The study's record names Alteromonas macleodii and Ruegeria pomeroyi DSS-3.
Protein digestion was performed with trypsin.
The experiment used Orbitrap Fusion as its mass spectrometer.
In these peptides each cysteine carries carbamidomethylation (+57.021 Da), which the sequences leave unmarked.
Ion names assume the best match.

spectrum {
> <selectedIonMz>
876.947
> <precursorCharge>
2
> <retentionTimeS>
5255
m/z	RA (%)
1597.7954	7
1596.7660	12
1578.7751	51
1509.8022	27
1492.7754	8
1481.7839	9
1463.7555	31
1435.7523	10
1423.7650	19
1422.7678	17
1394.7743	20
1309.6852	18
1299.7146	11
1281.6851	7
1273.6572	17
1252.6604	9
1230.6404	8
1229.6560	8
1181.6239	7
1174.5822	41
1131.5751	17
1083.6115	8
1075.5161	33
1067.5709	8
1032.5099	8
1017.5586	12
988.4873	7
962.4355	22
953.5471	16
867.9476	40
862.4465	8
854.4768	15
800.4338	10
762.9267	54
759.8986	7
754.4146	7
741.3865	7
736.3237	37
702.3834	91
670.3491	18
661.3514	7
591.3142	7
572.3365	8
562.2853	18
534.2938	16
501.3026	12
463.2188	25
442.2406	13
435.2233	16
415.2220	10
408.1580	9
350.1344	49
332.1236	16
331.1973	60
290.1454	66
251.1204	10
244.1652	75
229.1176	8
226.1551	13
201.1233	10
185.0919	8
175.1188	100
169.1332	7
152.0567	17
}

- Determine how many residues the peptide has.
  It has 15 residues.

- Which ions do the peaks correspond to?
  y1 +R 175.1188
y2 +D 290.1454
y6 736.3237
y12++ 702.3834
y13++ +D 759.8986
b3 +FSD 350.1344
b4 +L 463.2188
b5 +V 562.2853
b6 +V 661.3514
b13 1463.7555
b14 +D 1578.7751
y8-NH3 962.4355
y9-NH3 1075.5161
y10-NH3 1174.5822
y11-NH3 1273.6572
b3-H2O 332.1236
a4 435.2233
a5 534.2938
a13 1435.7523
p-H2O++ 867.9476
int. LS 201.1233
int. DL 229.1176

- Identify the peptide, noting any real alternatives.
  FSDLVVLSRPYGEDR
Probability: 0.99